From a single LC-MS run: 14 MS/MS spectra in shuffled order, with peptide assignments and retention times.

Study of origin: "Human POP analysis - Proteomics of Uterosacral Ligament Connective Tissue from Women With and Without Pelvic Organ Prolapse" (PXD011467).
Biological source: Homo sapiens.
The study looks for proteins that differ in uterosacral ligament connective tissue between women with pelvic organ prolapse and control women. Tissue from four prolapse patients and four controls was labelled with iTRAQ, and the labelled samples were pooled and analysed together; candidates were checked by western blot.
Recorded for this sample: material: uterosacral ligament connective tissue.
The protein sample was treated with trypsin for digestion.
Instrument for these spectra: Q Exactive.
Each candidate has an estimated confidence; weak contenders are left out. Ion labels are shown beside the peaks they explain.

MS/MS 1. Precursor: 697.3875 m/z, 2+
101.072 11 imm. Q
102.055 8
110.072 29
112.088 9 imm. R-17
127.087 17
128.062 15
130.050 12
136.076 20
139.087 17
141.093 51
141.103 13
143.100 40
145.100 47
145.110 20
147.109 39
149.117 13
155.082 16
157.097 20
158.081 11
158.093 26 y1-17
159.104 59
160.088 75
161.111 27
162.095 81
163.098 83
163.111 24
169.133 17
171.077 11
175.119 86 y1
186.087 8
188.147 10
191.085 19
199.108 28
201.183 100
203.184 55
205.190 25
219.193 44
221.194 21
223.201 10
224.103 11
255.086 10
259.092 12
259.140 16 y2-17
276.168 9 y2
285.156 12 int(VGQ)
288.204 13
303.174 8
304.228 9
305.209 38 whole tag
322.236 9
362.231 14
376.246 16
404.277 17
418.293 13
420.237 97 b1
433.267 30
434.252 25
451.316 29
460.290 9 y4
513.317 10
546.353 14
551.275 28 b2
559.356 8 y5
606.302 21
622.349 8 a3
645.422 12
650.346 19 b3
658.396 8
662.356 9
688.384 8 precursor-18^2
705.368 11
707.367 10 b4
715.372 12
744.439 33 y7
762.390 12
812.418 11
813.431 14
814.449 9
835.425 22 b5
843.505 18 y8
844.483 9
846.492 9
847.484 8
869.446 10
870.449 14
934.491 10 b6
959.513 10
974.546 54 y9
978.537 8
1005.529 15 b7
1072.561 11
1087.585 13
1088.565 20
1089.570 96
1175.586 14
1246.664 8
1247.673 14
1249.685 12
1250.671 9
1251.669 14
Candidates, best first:
* (itraq8)-DMVGQVAITR [high]
RT (min): 37.8

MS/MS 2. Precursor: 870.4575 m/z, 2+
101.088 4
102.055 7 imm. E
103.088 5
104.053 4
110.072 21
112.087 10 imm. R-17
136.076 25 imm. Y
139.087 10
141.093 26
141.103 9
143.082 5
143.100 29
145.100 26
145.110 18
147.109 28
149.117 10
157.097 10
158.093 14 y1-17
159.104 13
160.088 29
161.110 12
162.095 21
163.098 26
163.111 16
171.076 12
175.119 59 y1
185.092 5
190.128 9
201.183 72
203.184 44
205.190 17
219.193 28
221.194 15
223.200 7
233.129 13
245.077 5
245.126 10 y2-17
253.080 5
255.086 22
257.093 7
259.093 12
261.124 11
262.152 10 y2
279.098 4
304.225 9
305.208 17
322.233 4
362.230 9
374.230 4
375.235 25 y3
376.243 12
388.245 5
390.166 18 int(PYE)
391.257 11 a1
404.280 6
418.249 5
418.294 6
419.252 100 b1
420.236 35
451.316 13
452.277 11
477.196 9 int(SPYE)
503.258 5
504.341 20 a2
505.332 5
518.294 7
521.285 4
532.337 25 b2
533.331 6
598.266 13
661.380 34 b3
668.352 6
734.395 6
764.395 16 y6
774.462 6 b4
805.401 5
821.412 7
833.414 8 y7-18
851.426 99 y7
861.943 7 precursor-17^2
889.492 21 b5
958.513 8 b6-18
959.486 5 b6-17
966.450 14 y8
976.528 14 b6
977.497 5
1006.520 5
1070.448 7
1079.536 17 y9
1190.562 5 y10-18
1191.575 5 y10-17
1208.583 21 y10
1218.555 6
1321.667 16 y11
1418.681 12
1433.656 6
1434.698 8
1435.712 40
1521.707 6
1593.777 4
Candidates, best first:
* (itraq8)-NIEIDSPYEISR [high]
RT (min): 46.4

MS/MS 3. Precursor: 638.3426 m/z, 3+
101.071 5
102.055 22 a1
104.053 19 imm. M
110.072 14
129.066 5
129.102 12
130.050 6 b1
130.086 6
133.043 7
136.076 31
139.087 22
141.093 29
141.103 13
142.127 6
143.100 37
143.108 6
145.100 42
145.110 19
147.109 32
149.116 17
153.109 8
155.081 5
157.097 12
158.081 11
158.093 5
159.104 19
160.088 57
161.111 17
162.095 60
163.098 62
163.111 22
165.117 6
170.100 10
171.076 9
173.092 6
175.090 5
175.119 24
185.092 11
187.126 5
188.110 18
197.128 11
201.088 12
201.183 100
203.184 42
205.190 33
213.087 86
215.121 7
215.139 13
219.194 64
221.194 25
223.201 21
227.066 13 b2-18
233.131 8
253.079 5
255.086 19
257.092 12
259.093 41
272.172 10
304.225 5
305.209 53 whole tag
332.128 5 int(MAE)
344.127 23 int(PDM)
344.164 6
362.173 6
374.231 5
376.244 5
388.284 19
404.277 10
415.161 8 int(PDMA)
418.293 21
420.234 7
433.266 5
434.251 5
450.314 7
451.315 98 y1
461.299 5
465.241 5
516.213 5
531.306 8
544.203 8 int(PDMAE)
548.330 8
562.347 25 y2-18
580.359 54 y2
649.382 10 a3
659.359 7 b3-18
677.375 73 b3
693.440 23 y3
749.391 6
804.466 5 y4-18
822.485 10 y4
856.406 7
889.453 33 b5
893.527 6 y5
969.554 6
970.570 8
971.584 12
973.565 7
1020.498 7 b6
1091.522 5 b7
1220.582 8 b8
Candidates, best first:
* (ac)-SDK(itraq8)PDMAEIEK(itraq8) [high]
RT (min): 39.1

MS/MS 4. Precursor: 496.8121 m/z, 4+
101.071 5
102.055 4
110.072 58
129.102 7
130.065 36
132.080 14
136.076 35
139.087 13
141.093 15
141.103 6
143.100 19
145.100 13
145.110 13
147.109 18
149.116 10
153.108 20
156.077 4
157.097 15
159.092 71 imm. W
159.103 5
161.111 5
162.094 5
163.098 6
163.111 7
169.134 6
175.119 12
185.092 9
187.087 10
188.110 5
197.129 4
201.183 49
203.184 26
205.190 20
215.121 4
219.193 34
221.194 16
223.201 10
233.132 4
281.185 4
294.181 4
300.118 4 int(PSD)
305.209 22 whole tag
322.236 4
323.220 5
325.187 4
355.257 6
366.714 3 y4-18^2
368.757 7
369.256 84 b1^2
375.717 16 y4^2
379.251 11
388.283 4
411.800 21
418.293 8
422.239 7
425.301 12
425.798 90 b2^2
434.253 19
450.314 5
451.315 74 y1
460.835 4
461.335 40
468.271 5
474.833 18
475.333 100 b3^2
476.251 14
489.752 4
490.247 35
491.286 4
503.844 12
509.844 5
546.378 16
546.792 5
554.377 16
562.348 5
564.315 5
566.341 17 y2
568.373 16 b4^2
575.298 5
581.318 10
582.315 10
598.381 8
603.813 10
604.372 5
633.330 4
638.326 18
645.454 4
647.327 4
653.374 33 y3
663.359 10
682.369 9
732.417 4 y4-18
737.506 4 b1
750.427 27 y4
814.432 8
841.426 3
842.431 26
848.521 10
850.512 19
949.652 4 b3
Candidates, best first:
* (itraq8)-K(itraq8)LVWVPSDK(itraq8) [high]
RT (min): 43.6

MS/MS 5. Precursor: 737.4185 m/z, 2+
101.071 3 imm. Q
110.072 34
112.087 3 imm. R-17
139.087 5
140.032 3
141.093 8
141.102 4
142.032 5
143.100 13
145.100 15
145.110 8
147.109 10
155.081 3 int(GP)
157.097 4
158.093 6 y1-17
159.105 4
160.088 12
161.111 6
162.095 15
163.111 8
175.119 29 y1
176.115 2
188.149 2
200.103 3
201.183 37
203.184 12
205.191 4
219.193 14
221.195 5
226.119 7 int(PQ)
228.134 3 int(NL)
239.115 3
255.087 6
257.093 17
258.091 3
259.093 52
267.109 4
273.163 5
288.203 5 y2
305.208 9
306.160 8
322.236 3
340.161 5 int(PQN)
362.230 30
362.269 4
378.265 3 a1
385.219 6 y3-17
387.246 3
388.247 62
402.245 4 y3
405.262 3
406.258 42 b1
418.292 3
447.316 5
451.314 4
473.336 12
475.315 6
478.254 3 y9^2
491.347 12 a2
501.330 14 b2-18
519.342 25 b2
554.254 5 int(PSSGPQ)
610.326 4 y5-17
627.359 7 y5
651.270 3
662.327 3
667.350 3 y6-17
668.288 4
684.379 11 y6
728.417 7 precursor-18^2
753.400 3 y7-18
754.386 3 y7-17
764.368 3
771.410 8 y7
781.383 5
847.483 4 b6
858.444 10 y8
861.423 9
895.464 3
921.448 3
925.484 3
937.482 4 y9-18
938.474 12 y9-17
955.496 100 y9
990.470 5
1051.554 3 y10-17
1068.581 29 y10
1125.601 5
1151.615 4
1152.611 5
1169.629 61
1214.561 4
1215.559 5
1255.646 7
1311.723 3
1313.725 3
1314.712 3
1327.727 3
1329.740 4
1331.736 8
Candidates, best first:
* (itraq8)-TLPSSGPQNLR [high]
RT (min): 30.9

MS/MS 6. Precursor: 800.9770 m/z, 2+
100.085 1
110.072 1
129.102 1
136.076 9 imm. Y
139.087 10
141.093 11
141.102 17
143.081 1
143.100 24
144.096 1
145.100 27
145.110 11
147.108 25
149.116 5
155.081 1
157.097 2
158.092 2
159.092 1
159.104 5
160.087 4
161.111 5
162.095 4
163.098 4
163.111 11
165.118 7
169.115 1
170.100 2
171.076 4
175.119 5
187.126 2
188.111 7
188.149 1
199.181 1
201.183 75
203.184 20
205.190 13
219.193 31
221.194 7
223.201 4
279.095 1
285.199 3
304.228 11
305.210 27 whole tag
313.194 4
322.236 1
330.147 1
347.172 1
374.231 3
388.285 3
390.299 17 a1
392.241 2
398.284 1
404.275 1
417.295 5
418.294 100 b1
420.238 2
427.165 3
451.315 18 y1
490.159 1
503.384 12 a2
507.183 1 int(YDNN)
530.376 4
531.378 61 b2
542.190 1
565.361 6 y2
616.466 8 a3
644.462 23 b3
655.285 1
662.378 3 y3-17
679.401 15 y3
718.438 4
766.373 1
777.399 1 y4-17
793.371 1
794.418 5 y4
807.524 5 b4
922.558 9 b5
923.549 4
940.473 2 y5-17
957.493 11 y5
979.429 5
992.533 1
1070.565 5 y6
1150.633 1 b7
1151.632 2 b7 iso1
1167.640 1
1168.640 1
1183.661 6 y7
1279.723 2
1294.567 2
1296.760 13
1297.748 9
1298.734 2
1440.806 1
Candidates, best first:
* (itraq8)-LLIYDNNK(itraq8) [high]
RT (min): 43.3

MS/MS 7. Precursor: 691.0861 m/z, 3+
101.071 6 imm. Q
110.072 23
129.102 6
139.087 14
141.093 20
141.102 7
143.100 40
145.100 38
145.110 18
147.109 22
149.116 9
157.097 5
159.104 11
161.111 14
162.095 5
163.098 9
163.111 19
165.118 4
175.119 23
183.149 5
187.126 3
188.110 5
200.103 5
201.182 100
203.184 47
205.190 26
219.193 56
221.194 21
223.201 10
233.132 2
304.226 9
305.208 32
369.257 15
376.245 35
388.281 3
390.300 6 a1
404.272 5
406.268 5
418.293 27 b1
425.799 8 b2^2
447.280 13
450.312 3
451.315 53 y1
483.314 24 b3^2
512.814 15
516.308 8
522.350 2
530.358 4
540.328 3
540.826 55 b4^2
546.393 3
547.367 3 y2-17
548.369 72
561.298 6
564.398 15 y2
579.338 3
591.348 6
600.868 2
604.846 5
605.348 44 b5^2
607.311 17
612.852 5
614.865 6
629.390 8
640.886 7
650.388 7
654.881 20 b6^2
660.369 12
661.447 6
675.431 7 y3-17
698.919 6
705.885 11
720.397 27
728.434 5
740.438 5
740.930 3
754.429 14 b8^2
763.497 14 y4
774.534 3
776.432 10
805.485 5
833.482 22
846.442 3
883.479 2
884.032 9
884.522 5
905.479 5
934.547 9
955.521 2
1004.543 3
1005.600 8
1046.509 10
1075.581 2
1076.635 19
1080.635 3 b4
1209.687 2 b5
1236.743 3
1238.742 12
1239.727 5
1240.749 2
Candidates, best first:
* (itraq8)-LK(itraq8)DDEVAQLK(itraq8) [high]
Likely also present: (itraq8)-AAC(cam)LLPK(itraq8) (2+), giving 548.37 is y2, 607.31 is b3, 661.45 is y3, 720.40 is b4, 774.53 is y4, 833.48 is b5, 1005.60 is y6
RT (min): 38.9

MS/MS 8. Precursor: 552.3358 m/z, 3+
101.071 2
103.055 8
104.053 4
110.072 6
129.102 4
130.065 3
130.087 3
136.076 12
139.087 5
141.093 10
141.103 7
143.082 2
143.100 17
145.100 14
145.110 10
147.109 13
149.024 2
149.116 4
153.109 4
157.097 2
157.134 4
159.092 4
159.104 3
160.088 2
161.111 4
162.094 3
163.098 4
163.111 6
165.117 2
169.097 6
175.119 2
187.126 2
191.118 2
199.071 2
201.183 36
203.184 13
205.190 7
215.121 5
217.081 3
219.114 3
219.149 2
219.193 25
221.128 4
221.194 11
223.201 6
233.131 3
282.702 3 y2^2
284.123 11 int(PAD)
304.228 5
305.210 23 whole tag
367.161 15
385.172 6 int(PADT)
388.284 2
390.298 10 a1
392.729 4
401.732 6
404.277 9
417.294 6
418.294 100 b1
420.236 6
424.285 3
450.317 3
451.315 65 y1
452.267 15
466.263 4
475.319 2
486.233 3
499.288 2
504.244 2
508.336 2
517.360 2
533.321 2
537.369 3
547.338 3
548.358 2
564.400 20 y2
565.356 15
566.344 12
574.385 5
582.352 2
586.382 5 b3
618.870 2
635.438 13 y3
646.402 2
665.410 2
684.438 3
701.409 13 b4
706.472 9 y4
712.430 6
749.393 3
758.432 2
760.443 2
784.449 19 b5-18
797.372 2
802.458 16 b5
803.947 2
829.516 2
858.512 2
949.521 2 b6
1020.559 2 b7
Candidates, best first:
* (itraq8)-IPADTFAALK(itraq8) [high]
RT (min): 54.1

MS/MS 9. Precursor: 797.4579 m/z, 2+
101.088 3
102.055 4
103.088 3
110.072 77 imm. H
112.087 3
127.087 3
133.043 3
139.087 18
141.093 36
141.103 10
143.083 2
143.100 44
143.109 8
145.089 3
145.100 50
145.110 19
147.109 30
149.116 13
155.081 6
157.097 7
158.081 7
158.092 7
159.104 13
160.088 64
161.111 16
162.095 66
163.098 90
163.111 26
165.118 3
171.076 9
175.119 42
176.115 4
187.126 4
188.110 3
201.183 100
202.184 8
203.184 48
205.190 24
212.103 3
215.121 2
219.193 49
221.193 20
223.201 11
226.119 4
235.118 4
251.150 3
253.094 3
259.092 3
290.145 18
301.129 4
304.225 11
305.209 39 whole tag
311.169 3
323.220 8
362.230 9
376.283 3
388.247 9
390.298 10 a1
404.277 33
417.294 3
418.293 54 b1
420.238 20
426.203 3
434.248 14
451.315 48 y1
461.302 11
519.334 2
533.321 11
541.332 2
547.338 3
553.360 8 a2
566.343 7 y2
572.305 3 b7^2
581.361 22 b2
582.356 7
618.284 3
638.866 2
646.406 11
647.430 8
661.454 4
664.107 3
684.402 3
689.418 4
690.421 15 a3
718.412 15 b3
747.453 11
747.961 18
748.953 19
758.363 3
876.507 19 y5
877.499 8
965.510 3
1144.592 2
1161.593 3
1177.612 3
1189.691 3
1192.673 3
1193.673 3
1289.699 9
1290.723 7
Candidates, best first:
* (itraq8)-IYHPNVDK(itraq8) [fairly high]
RT (min): 28.9

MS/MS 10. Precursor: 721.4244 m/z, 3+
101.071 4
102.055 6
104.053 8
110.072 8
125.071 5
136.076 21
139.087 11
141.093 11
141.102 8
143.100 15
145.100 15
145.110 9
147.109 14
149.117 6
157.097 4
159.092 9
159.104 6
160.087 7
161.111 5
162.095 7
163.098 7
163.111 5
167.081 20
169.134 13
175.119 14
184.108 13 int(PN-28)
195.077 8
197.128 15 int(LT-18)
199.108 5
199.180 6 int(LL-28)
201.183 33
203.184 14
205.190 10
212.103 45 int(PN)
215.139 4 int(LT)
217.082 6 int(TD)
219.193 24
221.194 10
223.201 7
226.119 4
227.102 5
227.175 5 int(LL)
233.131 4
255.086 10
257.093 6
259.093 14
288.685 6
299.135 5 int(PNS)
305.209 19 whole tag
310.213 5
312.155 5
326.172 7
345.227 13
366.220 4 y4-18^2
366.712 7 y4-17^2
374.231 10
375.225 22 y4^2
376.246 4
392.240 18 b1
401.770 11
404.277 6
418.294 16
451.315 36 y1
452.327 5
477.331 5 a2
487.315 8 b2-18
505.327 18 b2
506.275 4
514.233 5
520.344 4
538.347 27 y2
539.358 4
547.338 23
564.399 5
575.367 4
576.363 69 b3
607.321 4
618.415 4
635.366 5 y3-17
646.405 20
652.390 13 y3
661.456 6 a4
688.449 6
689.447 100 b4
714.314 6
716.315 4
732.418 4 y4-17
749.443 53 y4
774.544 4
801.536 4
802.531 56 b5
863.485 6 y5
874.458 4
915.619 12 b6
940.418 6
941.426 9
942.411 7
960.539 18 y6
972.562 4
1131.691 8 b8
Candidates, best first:
* (itraq8)-SIALLLTDAPNPNSK(itraq8) [high]
RT (min): 61.8

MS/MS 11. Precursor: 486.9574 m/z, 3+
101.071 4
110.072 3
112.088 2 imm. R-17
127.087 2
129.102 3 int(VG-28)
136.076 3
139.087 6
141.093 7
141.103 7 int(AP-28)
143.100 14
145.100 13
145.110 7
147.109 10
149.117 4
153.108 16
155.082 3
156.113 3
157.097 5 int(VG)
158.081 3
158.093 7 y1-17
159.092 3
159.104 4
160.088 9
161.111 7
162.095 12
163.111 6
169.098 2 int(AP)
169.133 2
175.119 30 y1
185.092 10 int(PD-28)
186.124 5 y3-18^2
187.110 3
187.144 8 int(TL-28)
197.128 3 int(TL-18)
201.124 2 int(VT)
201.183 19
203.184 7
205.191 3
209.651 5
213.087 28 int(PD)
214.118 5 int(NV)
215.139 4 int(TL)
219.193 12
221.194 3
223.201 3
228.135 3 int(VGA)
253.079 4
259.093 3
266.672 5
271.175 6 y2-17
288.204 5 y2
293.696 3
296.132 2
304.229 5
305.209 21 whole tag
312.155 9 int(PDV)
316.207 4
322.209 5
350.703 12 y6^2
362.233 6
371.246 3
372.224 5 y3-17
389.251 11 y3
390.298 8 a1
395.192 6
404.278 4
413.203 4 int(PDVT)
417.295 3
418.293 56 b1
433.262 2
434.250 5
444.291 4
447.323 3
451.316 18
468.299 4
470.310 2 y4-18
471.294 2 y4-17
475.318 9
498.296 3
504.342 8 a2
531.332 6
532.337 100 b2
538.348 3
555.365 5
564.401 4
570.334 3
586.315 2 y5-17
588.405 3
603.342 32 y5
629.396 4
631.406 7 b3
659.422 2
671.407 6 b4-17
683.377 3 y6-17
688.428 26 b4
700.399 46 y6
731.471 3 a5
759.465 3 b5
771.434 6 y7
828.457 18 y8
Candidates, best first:
* (itraq8)-LNVGAPDVTLR [high]
RT (min): 46.6

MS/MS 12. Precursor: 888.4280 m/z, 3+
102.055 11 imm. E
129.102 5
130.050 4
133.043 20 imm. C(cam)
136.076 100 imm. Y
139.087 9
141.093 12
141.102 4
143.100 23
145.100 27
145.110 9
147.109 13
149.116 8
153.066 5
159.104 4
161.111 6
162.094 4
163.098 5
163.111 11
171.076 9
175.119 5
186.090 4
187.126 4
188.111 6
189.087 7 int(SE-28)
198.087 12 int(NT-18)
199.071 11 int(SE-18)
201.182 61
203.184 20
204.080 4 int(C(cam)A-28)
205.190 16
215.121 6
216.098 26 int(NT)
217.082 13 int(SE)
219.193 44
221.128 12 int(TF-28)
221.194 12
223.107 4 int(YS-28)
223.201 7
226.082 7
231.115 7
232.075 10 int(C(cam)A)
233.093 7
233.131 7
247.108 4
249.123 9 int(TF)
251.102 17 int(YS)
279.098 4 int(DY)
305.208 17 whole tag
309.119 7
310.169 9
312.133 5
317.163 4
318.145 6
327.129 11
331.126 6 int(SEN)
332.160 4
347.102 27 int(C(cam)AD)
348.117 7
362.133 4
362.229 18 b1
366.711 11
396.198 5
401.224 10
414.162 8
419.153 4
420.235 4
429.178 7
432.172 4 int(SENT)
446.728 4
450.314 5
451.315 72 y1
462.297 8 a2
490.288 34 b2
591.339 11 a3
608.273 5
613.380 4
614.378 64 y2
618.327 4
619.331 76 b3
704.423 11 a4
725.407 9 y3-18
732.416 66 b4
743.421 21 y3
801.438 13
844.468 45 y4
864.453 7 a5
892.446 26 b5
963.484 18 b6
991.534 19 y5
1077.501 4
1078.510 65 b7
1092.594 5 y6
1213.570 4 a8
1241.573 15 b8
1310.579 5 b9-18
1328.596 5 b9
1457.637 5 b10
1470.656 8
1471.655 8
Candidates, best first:
* (itraq8)-GQELC(cam)ADYSENTFTEYK(itraq8) [high]
RT (min): 48.5

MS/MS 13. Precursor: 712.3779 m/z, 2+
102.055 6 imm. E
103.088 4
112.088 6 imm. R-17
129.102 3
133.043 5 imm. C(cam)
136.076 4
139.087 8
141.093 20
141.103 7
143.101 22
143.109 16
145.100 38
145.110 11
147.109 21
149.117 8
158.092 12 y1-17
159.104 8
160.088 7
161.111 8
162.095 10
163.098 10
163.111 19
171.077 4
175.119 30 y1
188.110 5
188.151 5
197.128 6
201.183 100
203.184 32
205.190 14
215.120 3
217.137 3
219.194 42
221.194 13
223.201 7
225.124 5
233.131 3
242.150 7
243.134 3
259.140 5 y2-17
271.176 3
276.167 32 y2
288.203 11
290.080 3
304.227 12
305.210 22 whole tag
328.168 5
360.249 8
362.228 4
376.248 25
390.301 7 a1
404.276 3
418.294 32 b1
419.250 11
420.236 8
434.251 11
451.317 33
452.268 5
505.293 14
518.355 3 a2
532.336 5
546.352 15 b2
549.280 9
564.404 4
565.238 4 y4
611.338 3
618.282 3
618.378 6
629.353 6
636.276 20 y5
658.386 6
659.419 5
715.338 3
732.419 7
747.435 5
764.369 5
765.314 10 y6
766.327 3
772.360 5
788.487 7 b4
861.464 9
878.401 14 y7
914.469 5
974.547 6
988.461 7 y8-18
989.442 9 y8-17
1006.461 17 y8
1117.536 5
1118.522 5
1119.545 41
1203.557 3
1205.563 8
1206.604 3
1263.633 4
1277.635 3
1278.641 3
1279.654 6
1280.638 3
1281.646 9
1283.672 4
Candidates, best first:
* (itraq8)-LQLEAC(cam)ETR [high]
RT (min): 31.9

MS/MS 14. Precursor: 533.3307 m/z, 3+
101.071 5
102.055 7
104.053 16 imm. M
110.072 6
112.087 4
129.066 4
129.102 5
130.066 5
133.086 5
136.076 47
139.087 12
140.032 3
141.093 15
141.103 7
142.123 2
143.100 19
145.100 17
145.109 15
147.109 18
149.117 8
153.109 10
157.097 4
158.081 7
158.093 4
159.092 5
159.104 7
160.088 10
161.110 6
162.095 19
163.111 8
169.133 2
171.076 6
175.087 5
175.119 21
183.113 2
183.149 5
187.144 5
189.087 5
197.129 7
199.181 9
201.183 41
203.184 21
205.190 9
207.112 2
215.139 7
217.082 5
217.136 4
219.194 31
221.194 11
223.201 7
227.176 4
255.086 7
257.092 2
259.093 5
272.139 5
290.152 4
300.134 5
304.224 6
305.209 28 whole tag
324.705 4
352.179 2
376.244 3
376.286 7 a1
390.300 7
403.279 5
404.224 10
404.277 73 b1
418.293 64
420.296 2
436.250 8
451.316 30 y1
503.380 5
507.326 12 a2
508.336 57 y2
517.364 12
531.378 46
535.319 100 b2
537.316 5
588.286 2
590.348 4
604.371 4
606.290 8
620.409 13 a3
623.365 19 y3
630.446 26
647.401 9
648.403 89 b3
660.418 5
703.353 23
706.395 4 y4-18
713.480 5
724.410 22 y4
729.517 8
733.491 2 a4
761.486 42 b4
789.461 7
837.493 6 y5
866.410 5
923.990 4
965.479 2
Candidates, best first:
* (itraq8)-VMILITDGK(itraq8) [high]
RT (min): 63.3